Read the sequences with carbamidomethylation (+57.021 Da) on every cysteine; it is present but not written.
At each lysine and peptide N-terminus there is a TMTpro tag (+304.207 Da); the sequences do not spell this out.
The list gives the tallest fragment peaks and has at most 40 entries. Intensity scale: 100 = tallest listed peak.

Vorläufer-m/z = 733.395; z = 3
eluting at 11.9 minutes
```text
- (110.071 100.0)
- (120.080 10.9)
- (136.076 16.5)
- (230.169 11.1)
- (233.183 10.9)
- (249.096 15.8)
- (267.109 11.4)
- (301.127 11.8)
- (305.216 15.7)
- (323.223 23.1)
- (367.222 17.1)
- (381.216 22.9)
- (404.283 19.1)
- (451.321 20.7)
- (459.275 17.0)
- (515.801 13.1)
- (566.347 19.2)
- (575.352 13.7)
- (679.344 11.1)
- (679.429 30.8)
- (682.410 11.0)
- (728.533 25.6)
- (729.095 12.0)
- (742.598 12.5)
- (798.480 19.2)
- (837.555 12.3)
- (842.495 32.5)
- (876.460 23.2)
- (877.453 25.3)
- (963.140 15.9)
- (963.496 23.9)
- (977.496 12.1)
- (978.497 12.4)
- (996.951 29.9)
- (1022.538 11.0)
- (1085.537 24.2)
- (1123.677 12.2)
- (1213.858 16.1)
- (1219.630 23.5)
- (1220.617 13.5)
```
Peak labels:
- y1, 451.321
- y2, 566.347
- y3, 679.429
- y4, 842.495
- b1, 404.283
- b4, 575.352
- b6, 876.460
- b7, 977.496
- b9, 1219.630
- internal GGW, 301.127
- immonium H, 110.071
- immonium Y, 136.076
- whole tag, 305.216
- b7 M+1, 978.497
Shortlist:
- VGGGWDTLEHYLDK - 99%
Calculated monoisotopic mass: 2197.1665 Da
Matched intensity: 45%
Backbone bonds with an ion: 9 of 13
From protein: GAS2-like protein 1 (GAS2L1, Q99501)
Protein's organism: Homo sapiens
Precursor neutral mass: 2197.163 Da

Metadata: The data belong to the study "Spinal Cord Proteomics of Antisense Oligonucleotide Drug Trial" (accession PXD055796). Sampled organism(s): Homo sapiens. Conditions of this sample: run type: fraction series; material: spinal cord tissue; extract: high-pH reversed-phase peptide fraction; fraction: 87. The sample was digested using trypsin. The measurements used Orbitrap Astral as the mass spectrometer and HCD for fragmentation.